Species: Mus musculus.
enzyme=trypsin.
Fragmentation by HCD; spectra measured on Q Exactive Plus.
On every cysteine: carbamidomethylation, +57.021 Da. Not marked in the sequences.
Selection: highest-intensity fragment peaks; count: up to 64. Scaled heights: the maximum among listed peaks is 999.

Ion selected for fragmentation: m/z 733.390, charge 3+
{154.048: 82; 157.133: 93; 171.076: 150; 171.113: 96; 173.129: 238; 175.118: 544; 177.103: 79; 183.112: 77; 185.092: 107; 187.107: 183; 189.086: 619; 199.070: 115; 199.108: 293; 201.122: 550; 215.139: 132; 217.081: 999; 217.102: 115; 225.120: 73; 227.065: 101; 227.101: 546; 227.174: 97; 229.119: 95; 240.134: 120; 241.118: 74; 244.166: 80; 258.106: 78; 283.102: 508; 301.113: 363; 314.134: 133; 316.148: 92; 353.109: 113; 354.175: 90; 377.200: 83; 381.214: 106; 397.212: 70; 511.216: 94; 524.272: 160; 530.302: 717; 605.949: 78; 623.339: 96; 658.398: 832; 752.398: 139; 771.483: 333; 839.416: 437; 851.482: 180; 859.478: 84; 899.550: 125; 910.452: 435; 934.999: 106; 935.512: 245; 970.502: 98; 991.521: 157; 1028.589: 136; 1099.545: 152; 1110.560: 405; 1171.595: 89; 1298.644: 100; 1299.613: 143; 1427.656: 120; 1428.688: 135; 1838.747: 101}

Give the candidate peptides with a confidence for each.
1. SELDQLRQEAEQLKNQIR - 0.99

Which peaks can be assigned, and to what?
175.118 y1 | 189.086 a2 | 199.070 b2-H2O | 217.081 b2 | 530.302 y4 | 658.398 y5 | 771.483 y6 | 899.550 y7 | 934.999 y15²⁺ | 970.502 b8 | 1028.589 y8 | 1099.545 b9 | 1299.613 b11 | 1427.656 b12

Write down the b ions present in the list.
b2, b8, b9, b11 and b12.

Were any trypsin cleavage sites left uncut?
missed=2; after R7 and K14.

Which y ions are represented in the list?
y1, y4, y5, y6, y7, y8 and y15.